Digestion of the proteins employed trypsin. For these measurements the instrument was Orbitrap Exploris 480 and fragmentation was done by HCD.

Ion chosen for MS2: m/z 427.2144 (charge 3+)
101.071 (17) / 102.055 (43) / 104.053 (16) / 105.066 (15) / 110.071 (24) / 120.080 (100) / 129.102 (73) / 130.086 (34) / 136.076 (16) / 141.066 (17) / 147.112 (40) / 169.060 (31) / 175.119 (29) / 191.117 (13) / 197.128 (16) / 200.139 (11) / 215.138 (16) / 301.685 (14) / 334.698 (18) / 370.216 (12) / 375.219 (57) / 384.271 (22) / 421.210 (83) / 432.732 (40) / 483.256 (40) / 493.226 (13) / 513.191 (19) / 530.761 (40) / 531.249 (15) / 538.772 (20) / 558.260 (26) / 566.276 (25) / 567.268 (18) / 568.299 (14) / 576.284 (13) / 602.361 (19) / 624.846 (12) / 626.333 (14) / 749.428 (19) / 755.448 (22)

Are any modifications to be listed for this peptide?
No, nothing to report.

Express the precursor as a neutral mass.
Evaluating 3 × (m/z − 1.00728) gives 1278.621 Da.

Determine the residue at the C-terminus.
The residue is lysine (K).

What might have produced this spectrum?
QGETDFARVEK
Confidence: confident

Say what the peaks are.
147.112  y1 +K
375.219  y3 +VE
602.361  y5 +AR
301.685  y5^2
749.428  y6 +F
432.732  y7^2 +D
483.256  y8^2 +T
576.284  y10^2 +GE
567.268  b10^2
129.102  y1-H2O
130.086  y1-NH3
538.772  y9-H2O^2
169.060  b2-NH3
513.191  b5-H2O
558.260  b10-H2O^2
101.071  a1
421.210  p-H2O^3
102.055  imm. E
120.080  imm. F

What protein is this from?
Efflux RND transporter periplasmic adaptor subunit (DWX27_13775, A0A3E4ILM9, Bacteroides intestinalis), residues 116 to 126.

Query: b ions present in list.
b10.

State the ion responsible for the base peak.
You are looking at imm. F at m/z 120.080, which corresponds to the immonium ion of phenylalanine.

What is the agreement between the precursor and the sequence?
Against the calculated m/z of 427.2141, the error is +0.7 ppm.